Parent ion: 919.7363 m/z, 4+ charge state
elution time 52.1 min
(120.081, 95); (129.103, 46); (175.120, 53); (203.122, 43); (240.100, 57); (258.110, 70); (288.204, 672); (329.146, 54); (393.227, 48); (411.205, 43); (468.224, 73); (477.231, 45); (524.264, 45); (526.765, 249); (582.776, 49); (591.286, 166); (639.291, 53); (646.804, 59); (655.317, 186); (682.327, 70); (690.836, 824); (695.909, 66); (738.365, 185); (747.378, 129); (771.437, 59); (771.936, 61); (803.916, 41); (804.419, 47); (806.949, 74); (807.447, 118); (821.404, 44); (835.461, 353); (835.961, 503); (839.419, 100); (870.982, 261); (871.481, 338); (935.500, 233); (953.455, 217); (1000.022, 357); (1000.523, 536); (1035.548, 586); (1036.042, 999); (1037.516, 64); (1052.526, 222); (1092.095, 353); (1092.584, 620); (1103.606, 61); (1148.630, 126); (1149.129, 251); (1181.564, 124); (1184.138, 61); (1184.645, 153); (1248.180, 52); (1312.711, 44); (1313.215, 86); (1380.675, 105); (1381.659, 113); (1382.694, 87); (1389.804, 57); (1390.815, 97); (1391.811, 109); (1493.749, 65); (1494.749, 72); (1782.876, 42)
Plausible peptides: {"HGVVMDVTNVEQALIAEEAGATAVMALERVPADIR": "secure, 99%"}
Formula: C157H263N45O52S2; Mass error: +10.9 ppm; Intensity explained: 86%; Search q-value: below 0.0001; From protein: Pyridoxal 5'-phosphate synthase subunit PdxS (pdxS, Q6M115); Protein positions: 19-53; Neutral mass: 3674.916 Da
Interpreted peaks:
(120.081, 95) unassigned; (129.103, 46) unassigned; (175.120, 53) y1; (203.122, 43) unassigned; (240.100, 57) EQ-H2O internal; (258.110, 70) EQ internal; (288.204, 672) y2; (329.146, 54) EQA internal; (393.227, 48) b4; (411.205, 43) b8-H2O²⁺; (468.224, 73) b9-H2O²⁺; (477.231, 45) b9²⁺; (524.264, 45) b5; (526.765, 249) b10²⁺; (582.776, 49) b11-NH3²⁺; (591.286, 166) b11²⁺; (639.291, 53) b6; (646.804, 59) b12-NH3²⁺; (655.317, 186) b12²⁺; (682.327, 70) b13-NH3²⁺; (690.836, 824) b13²⁺; (695.909, 66) unassigned; (738.365, 185) b7; (747.378, 129) b14²⁺; (771.437, 59) y14²⁺; (771.936, 61) y14²⁺ isotope; (803.916, 41) b15²⁺; (804.419, 47) b15²⁺ isotope; (806.949, 74) y15²⁺; (807.447, 118) y15²⁺ isotope; (821.404, 44) b8-H2O; (835.461, 353) y16²⁺; (835.961, 503) y16²⁺ isotope; (839.419, 100) b8; (870.982, 261) y17²⁺; (871.481, 338) y17²⁺ isotope; (935.500, 233) y18²⁺; (953.455, 217) b9; (1000.022, 357) y19²⁺; (1000.523, 536) y19²⁺ isotope; (1035.548, 586) y20²⁺; (1036.042, 999) y20²⁺ isotope; (1037.516, 64) unassigned; (1052.526, 222) b10; (1092.095, 353) y21²⁺; (1092.584, 620) unassigned; (1103.606, 61) unassigned; (1148.630, 126) y22²⁺; (1149.129, 251) y22²⁺ isotope; (1181.564, 124) b11; (1184.138, 61) y23²⁺; (1184.645, 153) y23²⁺ isotope; (1248.180, 52) y24²⁺; (1312.711, 44) unassigned; (1313.215, 86) unassigned; (1380.675, 105) b13; (1381.659, 113) unassigned; (1382.694, 87) unassigned; (1389.804, 57) unassigned; (1390.815, 97) unassigned; (1391.811, 109) unassigned; (1493.749, 65) b14; (1494.749, 72) b29-H2O²⁺; (1782.876, 42) unassigned

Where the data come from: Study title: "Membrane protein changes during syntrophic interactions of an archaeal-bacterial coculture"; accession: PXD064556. Species listed for the study: Nitratidesulfovibrio vulgaris str. Hildenborough and Methanococcus maripaludis S2. Recorded for this sample: material: whole cells; medium: CCMA medium, anaerobic, 37 °C; time: stationary phase. Proteins were proteolysed with trypsin. Mass spectrometer: Orbitrap Exploris 480. Fragmentation method: HCD.